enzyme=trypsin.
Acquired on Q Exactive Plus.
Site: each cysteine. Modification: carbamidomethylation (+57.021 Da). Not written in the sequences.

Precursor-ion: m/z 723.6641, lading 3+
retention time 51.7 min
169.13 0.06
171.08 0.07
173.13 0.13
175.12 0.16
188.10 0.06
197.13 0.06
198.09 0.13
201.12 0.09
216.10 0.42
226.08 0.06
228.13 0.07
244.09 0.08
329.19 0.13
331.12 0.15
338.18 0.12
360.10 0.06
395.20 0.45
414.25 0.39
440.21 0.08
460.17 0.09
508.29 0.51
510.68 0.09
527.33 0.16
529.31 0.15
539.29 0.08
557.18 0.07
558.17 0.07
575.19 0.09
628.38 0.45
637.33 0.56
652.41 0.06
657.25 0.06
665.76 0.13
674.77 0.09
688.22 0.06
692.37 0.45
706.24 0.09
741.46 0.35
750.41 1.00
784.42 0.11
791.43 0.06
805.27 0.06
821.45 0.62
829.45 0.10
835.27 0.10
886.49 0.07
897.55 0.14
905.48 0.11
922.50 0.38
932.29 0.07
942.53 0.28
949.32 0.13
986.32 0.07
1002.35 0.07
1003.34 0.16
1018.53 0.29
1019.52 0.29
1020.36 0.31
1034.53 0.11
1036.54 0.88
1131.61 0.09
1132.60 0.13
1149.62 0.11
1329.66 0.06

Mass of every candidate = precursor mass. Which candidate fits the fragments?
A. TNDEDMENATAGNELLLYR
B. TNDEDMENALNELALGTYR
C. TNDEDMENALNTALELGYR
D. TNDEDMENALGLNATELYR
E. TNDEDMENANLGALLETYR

C fits best. b and y ions with a match: 11 for A, 13 for B, 18 for C, 12 for D and 12 for E.

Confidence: 0.99
Assignments: y1 at 175.12, a2 at 188.10, b2-H2O at 198.09, b2 at 216.10, internal-EN-H2O at 226.08, internal-LN at 228.13, internal-EN at 244.09, b3 at 331.12, y2 at 338.18, internal-DED at 360.10, y3 at 395.20, b4 at 460.17, y4 at 508.29, b5-H2O at 557.18, b5-NH3 at 558.17, b5 at 575.19, y5 at 637.33, b6-H2O at 688.22, b6 at 706.24, y6 at 750.41, y7 at 821.45, b7 at 835.27, y8-NH3 at 905.48, y8 at 922.50, b8-NH3 at 932.29, b8 at 949.32, b9-H2O at 1002.35, b9-NH3 at 1003.34, y9-H2O at 1018.53, y9-NH3 at 1019.52, b9 at 1020.36, y9 at 1036.54, y10-H2O at 1131.61, y10-NH3 at 1132.60, y10 at 1149.62
Likely also present: SLGADLQVVTGTEGVLTLPAAR (3+), giving b2 at 201.12, y4 at 414.25, y5 at 527.33, y6 at 628.38, y7 at 741.46, b8 at 784.42, y9 at 897.55